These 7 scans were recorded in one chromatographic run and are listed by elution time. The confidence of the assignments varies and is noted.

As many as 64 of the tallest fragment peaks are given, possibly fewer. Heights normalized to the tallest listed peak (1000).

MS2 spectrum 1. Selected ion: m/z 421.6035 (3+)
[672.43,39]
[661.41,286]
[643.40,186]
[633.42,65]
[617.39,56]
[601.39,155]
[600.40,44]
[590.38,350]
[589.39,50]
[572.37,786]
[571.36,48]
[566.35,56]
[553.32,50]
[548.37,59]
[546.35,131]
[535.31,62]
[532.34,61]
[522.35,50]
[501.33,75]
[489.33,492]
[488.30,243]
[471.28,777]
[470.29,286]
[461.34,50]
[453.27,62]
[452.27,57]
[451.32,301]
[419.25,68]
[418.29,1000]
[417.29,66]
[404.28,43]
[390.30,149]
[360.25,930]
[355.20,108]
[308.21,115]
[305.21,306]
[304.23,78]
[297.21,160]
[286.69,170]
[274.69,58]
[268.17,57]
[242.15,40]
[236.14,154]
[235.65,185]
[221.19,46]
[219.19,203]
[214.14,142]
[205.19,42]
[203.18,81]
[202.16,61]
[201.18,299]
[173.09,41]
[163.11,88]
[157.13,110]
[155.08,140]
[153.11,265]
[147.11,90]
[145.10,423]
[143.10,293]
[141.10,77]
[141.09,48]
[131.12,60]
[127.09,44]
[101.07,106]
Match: unknown

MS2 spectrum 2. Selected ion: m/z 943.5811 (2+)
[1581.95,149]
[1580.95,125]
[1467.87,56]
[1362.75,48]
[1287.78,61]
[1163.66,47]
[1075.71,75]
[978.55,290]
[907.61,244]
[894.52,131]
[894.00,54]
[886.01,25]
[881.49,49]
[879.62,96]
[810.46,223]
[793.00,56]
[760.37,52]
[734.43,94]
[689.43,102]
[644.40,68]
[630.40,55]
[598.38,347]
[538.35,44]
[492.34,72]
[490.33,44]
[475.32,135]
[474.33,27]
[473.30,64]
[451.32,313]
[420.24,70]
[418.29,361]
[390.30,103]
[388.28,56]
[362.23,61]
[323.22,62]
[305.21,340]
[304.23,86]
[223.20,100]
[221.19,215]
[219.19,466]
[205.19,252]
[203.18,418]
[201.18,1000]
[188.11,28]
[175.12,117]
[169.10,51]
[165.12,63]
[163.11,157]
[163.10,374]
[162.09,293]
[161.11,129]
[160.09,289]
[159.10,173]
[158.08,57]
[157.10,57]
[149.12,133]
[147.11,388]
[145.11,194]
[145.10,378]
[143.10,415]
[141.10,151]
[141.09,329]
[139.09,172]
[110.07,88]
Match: (+304.21)-IGK(+304.21)PAPDFK(+304.21) via the M+1 peak 99%
Theoretical neutral mass: 1884.1601 Da | Explained intensity: 27% | Bonds covered: 7 of 8
What each peak is:
[1581.95,149] "none"
[1580.95,125] "none"
[1467.87,56] "y8"
[1362.75,48] "none"
[1287.78,61] "b7"
[1163.66,47] "none"
[1075.71,75] "b5"
[978.55,290] "y6"
[907.61,244] "b3"
[894.52,131] "none"
[894.00,54] "none"
[886.01,25] "none"
[881.49,49] "y5"
[879.62,96] "a3"
[810.46,223] "y4"
[793.00,56] "none"
[760.37,52] "none"
[734.43,94] "y8++"
[689.43,102] "none"
[644.40,68] "b7++"
[630.40,55] "none"
[598.38,347] "y2"
[538.35,44] "b5++"
[492.34,72] "none"
[490.33,44] "none"
[475.32,135] "b2"
[474.33,27] "none"
[473.30,64] "none"
[451.32,313] "y1"
[420.24,70] "none"
[418.29,361] "b1"
[390.30,103] "a1"
[388.28,56] "none"
[362.23,61] "none"
[323.22,62] "none"
[305.21,340] "tag ion"
[304.23,86] "none"
[223.20,100] "none"
[221.19,215] "none"
[219.19,466] "none"
[205.19,252] "none"
[203.18,418] "none"
[201.18,1000] "none"
[188.11,28] "none"
[175.12,117] "none"
[169.10,51] "none"
[165.12,63] "none"
[163.11,157] "none"
[163.10,374] "none"
[162.09,293] "none"
[161.11,129] "none"
[160.09,289] "none"
[159.10,173] "none"
[158.08,57] "none"
[157.10,57] "none"
[149.12,133] "none"
[147.11,388] "none"
[145.11,194] "none"
[145.10,378] "none"
[143.10,415] "none"
[141.10,151] "none"
[141.09,329] "none"
[139.09,172] "none"
[110.07,88] "none"

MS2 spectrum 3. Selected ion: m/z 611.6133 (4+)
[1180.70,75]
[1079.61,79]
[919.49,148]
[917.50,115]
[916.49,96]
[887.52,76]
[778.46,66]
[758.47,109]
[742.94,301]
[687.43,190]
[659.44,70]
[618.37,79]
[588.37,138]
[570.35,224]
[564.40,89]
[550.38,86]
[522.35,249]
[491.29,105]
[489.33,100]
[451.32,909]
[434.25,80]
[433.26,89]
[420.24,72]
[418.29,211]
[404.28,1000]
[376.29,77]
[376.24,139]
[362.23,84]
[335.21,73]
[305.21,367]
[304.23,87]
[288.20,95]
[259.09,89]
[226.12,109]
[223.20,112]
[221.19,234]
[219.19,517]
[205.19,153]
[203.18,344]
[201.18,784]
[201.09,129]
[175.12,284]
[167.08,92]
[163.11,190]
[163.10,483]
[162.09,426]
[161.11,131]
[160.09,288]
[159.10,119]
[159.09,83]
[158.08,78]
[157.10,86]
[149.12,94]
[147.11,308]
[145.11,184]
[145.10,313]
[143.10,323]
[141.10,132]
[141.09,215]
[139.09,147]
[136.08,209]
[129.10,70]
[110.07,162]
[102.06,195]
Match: (+304.21)-VPSVAEAPQLRPAGTAAAK(+304.21) via the M+1 peak 90%
Theoretical neutral mass: 2441.4216 Da | Explained intensity: 31% | Bonds covered: 8 of 18
What each peak is:
[1180.70,75] "none"
[1079.61,79] "none"
[919.49,148] "none"
[917.50,115] "none"
[916.49,96] "none"
[887.52,76] "b6"
[778.46,66] "y13++"
[758.47,109] "b5"
[742.94,301] "y12++"
[687.43,190] "b4"
[659.44,70] "none"
[618.37,79] "none"
[588.37,138] "b3"
[570.35,224] "b3-H2O"
[564.40,89] "none"
[550.38,86] "none"
[522.35,249] "y2"
[491.29,105] "none"
[489.33,100] "none"
[451.32,909] "y1"
[434.25,80] "none"
[433.26,89] "none"
[420.24,72] "none"
[418.29,211] "none"
[404.28,1000] "b1"
[376.29,77] "a1"
[376.24,139] "none"
[362.23,84] "none"
[335.21,73] "none"
[305.21,367] "tag ion"
[304.23,87] "none"
[288.20,95] "none"
[259.09,89] "none"
[226.12,109] "int PAG"
[223.20,112] "none"
[221.19,234] "none"
[219.19,517] "none"
[205.19,153] "none"
[203.18,344] "none"
[201.18,784] "none"
[201.09,129] "none"
[175.12,284] "none"
[167.08,92] "none"
[163.11,190] "none"
[163.10,483] "none"
[162.09,426] "none"
[161.11,131] "none"
[160.09,288] "none"
[159.10,119] "none"
[159.09,83] "none"
[158.08,78] "none"
[157.10,86] "none"
[149.12,94] "none"
[147.11,308] "none"
[145.11,184] "none"
[145.10,313] "none"
[143.10,323] "none"
[141.10,132] "none"
[141.09,215] "none"
[139.09,147] "none"
[136.08,209] "none"
[129.10,70] "none"
[110.07,162] "none"
[102.06,195] "immonium E"

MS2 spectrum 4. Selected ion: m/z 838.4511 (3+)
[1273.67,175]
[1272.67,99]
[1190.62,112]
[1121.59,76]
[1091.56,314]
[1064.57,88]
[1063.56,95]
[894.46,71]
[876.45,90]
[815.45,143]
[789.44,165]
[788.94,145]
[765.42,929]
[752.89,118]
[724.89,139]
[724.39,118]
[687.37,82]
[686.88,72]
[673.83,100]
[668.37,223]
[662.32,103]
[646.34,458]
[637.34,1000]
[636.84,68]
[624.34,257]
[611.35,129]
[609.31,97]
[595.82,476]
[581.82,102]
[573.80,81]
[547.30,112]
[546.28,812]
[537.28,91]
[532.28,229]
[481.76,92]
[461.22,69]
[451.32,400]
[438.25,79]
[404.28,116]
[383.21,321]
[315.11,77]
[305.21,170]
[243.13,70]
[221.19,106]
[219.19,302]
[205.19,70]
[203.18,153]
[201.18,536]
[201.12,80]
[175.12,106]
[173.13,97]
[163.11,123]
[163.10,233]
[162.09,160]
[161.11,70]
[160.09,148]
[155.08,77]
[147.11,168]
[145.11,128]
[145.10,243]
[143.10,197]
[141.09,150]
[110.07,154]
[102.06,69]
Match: (+304.21)-VRGEESEVTVGGLEPGC(+57.02)K(+304.21) via the M+2 peak 99%
Theoretical neutral mass: 2510.3260 Da | Explained intensity: 60% | Bonds covered: 14 of 17
What each peak is:
[1273.67,175] "b9-H2O"
[1272.67,99] "none"
[1190.62,112] "b8"
[1121.59,76] "y8"
[1091.56,314] "b7"
[1064.57,88] "y7"
[1063.56,95] "a7"
[894.46,71] "y5"
[876.45,90] "y5-H2O"
[815.45,143] "none"
[789.44,165] "none"
[788.94,145] "none"
[765.42,929] "y4"
[752.89,118] "b12++"
[724.89,139] "b11++ 13C"
[724.39,118] "b11++"
[687.37,82] "b10-NH3++"
[686.88,72] "b10-H2O++"
[673.83,100] "none"
[668.37,223] "y3"
[662.32,103] "none"
[646.34,458] "b9++"
[637.34,1000] "b9-H2O++"
[636.84,68] "none"
[624.34,257] "none"
[611.35,129] "y2"
[609.31,97] "none"
[595.82,476] "b8++"
[581.82,102] "none"
[573.80,81] "none"
[547.30,112] "none"
[546.28,812] "b7++"
[537.28,91] "b7-H2O++"
[532.28,229] "none"
[481.76,92] "b6++"
[461.22,69] "none"
[451.32,400] "y1"
[438.25,79] "b5++"
[404.28,116] "b1"
[383.21,321] "y4++"
[315.11,77] "int PGC(+57.02)"
[305.21,170] "tag ion"
[243.13,70] "int LE"
[221.19,106] "none"
[219.19,302] "none"
[205.19,70] "none"
[203.18,153] "none"
[201.18,536] "none"
[201.12,80] "int VT"
[175.12,106] "none"
[173.13,97] "int VT-CO"
[163.11,123] "none"
[163.10,233] "none"
[162.09,160] "none"
[161.11,70] "none"
[160.09,148] "none"
[155.08,77] "int PG"
[147.11,168] "none"
[145.11,128] "none"
[145.10,243] "none"
[143.10,197] "none"
[141.09,150] "none"
[110.07,154] "none"
[102.06,69] "immonium E"

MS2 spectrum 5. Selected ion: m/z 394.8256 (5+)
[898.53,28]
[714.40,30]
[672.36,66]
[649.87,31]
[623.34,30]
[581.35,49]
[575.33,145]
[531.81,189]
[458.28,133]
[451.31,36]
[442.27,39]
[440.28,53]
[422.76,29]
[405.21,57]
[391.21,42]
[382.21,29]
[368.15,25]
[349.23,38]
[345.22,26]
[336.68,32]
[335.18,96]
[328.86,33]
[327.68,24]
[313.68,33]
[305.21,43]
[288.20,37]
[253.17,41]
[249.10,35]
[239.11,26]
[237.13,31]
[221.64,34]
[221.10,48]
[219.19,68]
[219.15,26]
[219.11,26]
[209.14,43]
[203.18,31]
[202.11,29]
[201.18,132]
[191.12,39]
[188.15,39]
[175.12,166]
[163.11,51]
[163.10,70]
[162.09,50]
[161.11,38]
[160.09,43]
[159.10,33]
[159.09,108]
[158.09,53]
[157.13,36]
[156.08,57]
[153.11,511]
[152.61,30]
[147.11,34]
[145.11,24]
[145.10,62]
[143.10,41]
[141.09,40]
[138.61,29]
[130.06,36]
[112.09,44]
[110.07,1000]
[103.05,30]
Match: (+304.21)-HTEHVFALRPVGFR 99%
Theoretical neutral mass: 1969.0953 Da | Explained intensity: 50% | Bonds covered: 9 of 13
What each peak is:
[898.53,28] "y8-NH3"
[714.40,30] "y12++"
[672.36,66] "b3"
[649.87,31] "y11++"
[623.34,30] "none"
[581.35,49] "y10++"
[575.33,145] "y5"
[531.81,189] "y9++"
[458.28,133] "y8++"
[451.31,36] "none"
[442.27,39] "b1"
[440.28,53] "none"
[422.76,29] "y7++"
[405.21,57] "b4++"
[391.21,42] "none"
[382.21,29] "none"
[368.15,25] "int TEH"
[349.23,38] "none"
[345.22,26] "none"
[336.68,32] "b3++"
[335.18,96] "none"
[328.86,33] "none"
[327.68,24] "b3-H2O++"
[313.68,33] "none"
[305.21,43] "none"
[288.20,37] "none"
[253.17,41] "none"
[249.10,35] "none"
[239.11,26] "none"
[237.13,31] "int HV"
[221.64,34] "b1++"
[221.10,48] "none"
[219.19,68] "none"
[219.15,26] "none"
[219.11,26] "int FA"
[209.14,43] "int HV-CO"
[203.18,31] "none"
[202.11,29] "none"
[201.18,132] "none"
[191.12,39] "int FA-CO"
[188.15,39] "none"
[175.12,166] "y1"
[163.11,51] "none"
[163.10,70] "none"
[162.09,50] "none"
[161.11,38] "none"
[160.09,43] "none"
[159.10,33] "none"
[159.09,108] "none"
[158.09,53] "y1-NH3"
[157.13,36] "none"
[156.08,57] "none"
[153.11,511] "none"
[152.61,30] "none"
[147.11,34] "none"
[145.11,24] "none"
[145.10,62] "none"
[143.10,41] "none"
[141.09,40] "none"
[138.61,29] "none"
[130.06,36] "none"
[112.09,44] "immonium R-NH3"
[110.07,1000] "immonium H"
[103.05,30] "none"

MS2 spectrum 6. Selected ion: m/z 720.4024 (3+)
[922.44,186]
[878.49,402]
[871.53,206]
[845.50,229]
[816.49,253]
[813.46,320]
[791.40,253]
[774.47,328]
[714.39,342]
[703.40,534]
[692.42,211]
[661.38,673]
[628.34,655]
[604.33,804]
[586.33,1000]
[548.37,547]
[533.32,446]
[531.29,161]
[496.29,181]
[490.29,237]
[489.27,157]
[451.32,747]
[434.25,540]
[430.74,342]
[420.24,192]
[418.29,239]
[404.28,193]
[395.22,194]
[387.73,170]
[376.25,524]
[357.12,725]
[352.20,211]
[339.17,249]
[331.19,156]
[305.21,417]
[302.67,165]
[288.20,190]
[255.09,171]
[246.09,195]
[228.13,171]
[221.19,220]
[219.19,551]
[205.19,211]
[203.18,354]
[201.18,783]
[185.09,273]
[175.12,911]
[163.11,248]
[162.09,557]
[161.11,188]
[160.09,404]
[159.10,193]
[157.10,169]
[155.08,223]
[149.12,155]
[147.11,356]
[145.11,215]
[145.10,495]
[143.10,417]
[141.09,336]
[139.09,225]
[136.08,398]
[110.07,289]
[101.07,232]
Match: (+304.21)-SQTVSAIATTAMGSPK(+304.21) via the M+1 peak 45%
What each peak is:
[922.44,186] "none"
[878.49,402] "b6"
[871.53,206] "none"
[845.50,229] "none"
[816.49,253] "none"
[813.46,320] "none"
[791.40,253] "none"
[774.47,328] "none"
[714.39,342] "p-NH3+++"
[703.40,534] "b4-NH3"
[692.42,211] "y4"
[661.38,673] "none"
[628.34,655] "none"
[604.33,804] "b3-NH3"
[586.33,1000] "none"
[548.37,547] "y2"
[533.32,446] "none"
[531.29,161] "none"
[496.29,181] "none"
[490.29,237] "none"
[489.27,157] "y7-H2O++"
[451.32,747] "y1"
[434.25,540] "none"
[430.74,342] "none"
[420.24,192] "none"
[418.29,239] "none"
[404.28,193] "none"
[395.22,194] "none"
[387.73,170] "none"
[376.25,524] "none"
[357.12,725] "none"
[352.20,211] "none"
[339.17,249] "none"
[331.19,156] "none"
[305.21,417] "none"
[302.67,165] "none"
[288.20,190] "none"
[255.09,171] "none"
[246.09,195] "none"
[228.13,171] "none"
[221.19,220] "none"
[219.19,551] "none"
[205.19,211] "none"
[203.18,354] "none"
[201.18,783] "none"
[185.09,273] "none"
[175.12,911] "none"
[163.11,248] "none"
[162.09,557] "none"
[161.11,188] "none"
[160.09,404] "none"
[159.10,193] "none"
[157.10,169] "none"
[155.08,223] "none"
[149.12,155] "none"
[147.11,356] "none"
[145.11,215] "none"
[145.10,495] "none"
[143.10,417] "none"
[141.09,336] "none"
[139.09,225] "none"
[136.08,398] "none"
[110.07,289] "none"
[101.07,232] "immonium Q"

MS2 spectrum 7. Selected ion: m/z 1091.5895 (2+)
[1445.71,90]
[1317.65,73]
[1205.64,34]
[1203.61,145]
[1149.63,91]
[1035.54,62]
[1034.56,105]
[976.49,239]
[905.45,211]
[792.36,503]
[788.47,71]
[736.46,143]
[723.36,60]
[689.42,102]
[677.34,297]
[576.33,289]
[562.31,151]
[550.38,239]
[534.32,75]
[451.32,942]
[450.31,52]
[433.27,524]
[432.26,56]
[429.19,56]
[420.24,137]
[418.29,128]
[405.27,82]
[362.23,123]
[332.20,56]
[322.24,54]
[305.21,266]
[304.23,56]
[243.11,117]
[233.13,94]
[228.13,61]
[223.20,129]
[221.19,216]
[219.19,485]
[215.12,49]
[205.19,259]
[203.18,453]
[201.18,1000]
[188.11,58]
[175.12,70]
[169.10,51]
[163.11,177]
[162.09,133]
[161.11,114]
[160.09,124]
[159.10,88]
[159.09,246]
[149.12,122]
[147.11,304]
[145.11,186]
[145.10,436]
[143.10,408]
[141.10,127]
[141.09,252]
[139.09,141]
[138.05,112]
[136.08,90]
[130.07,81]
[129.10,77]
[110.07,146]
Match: (+304.21)-QEDDLANINQWVK(+304.21) via the M+1 peak 99%
Theoretical neutral mass: 2180.1687 Da | Explained intensity: 36% | Bonds covered: 11 of 12
What each peak is:
[1445.71,90] "b10"
[1317.65,73] "b9"
[1205.64,34] "none"
[1203.61,145] "b8"
[1149.63,91] "none"
[1035.54,62] "none"
[1034.56,105] "none"
[976.49,239] "b6"
[905.45,211] "b5"
[792.36,503] "b4"
[788.47,71] "none"
[736.46,143] "y3"
[723.36,60] "none"
[689.42,102] "none"
[677.34,297] "b3"
[576.33,289] "none"
[562.31,151] "b2"
[550.38,239] "y2"
[534.32,75] "a2"
[451.32,942] "y1"
[450.31,52] "none"
[433.27,524] "b1"
[432.26,56] "none"
[429.19,56] "int NQW"
[420.24,137] "none"
[418.29,128] "none"
[405.27,82] "a1"
[362.23,123] "none"
[332.20,56] "none"
[322.24,54] "none"
[305.21,266] "tag ion"
[304.23,56] "none"
[243.11,117] "none"
[233.13,94] "none"
[228.13,61] "none"
[223.20,129] "none"
[221.19,216] "none"
[219.19,485] "none"
[215.12,49] "none"
[205.19,259] "none"
[203.18,453] "none"
[201.18,1000] "none"
[188.11,58] "none"
[175.12,70] "none"
[169.10,51] "none"
[163.11,177] "none"
[162.09,133] "none"
[161.11,114] "none"
[160.09,124] "none"
[159.10,88] "none"
[159.09,246] "immonium W"
[149.12,122] "none"
[147.11,304] "none"
[145.11,186] "none"
[145.10,436] "none"
[143.10,408] "none"
[141.10,127] "none"
[141.09,252] "none"
[139.09,141] "none"
[138.05,112] "none"
[136.08,90] "none"
[130.07,81] "none"
[129.10,77] "none"
[110.07,146] "none"

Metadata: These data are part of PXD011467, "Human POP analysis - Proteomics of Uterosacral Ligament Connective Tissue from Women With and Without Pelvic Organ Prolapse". The sample comes from Homo sapiens. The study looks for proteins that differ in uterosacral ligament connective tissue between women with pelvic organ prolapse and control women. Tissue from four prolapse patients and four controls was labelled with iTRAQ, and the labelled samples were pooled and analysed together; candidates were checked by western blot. Enzyme used for proteolysis: trypsin. What were the spectra measured on? Q Exactive.